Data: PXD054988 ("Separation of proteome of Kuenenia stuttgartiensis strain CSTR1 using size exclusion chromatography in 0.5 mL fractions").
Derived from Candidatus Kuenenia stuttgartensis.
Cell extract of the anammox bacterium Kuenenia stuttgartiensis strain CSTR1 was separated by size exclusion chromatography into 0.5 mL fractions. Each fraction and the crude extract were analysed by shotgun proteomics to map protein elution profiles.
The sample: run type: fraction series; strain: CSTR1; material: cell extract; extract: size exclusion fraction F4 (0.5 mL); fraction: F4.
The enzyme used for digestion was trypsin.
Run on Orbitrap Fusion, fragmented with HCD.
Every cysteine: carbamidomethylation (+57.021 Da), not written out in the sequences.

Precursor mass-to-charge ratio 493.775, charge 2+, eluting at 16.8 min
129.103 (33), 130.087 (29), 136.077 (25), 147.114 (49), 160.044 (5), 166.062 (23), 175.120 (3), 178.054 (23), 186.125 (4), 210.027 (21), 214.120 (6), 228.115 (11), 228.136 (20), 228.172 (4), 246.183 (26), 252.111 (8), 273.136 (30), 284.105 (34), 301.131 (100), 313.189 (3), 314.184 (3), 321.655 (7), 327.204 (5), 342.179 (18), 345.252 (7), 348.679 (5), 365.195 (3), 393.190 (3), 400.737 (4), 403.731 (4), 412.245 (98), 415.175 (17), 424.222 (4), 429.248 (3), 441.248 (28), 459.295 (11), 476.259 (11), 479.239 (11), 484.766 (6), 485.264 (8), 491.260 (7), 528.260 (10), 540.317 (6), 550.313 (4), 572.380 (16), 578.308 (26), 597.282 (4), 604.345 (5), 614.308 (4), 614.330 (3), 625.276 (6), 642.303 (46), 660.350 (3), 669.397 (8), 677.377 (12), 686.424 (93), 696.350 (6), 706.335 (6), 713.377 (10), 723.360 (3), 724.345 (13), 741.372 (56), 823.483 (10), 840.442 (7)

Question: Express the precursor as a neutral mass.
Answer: It comes to 985.535 Da, via (m/z − 1.00728) × 2.

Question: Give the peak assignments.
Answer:
301.131: b2
412.245: y7^2
686.424: y6
741.372: b6
147.114: y1
642.303: b5
129.103: y1-18
273.136: a2
130.087: y1-17
441.248: int NLNV
246.183: y2
136.077: imm. Y
228.136: int NL
342.179: int NLN
415.175: b3
572.380: y5
724.345: b6-17
479.239: int HNLN
459.295: y4
713.377: a6
823.483: y7
528.260: b4
669.397: y6-17
252.111: int HN
485.264: precursor-17^2
840.442: b7
321.655: b5^2
345.252: y3
625.276: b5-17
214.120: int NV
327.204: int LNV
403.731: y7-17^2
614.308: a5
228.172: y2-18
186.125: int NV-28
365.195: int HNL
723.360: b6-18
313.189: int NVV

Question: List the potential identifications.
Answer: YHNLNVVK
P(correct): 0.99

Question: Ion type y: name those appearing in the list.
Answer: y1, y2, y3, y4, y5, y6 and y7.

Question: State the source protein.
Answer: DNA-directed RNA polymerase subunit beta' (rpoC, Q1Q127, Kuenenia stuttgartiensis), residues 950 to 957.